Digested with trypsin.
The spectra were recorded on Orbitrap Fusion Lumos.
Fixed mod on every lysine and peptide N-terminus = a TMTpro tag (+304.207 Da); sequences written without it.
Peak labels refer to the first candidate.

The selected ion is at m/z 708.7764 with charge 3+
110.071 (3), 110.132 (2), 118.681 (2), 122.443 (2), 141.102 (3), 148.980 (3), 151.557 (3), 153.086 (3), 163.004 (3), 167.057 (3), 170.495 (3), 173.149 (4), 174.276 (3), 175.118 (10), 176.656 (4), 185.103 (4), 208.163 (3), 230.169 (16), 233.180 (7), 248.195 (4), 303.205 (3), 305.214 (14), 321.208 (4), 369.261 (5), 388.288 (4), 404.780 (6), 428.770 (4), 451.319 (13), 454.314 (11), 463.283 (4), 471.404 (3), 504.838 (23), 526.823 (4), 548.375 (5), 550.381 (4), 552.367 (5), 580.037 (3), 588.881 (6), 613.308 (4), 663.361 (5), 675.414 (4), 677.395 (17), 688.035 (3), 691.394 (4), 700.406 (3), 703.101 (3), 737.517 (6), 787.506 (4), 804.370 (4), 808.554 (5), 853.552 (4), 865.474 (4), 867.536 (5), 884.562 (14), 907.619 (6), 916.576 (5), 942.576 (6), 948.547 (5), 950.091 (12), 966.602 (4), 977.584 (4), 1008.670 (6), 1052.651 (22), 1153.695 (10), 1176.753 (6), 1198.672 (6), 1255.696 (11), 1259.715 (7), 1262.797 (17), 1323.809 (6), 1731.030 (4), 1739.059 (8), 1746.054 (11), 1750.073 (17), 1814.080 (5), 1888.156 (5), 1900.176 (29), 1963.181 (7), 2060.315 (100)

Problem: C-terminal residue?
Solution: Arginine, written R.

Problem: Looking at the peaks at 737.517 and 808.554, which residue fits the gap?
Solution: The residue mass of alanine (A) is 71.037, which matches the gap of 71.037.

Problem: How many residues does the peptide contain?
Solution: Peptide length = 11 residues.

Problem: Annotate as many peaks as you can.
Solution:
b4^2	504.838
y7-CH4SO	1052.651
tag ion	305.214
y5-CH4SO	884.562
b3^2	454.314
y1	175.118
y8-CH4SO	1153.695
b3	907.619
b6^2	588.881
b4	1008.670
b1	737.517
b6	1176.753
y10-CH4SO	1323.809
b2^2	404.780
b2	808.554
b1^2	369.261
b10-H2O^2	966.602
y4-CH4SO	787.506
prec-NH3^3	703.101

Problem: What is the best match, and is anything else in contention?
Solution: KAVTPAPPM[Oxidation]KR (almost certain, 99%)

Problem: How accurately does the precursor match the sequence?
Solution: A theoretical m/z of 708.7763 puts the error at +0.2 ppm.

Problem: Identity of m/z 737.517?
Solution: The peak at m/z 737.517 is the ion b1, which here means the first residue (K), charge 1+.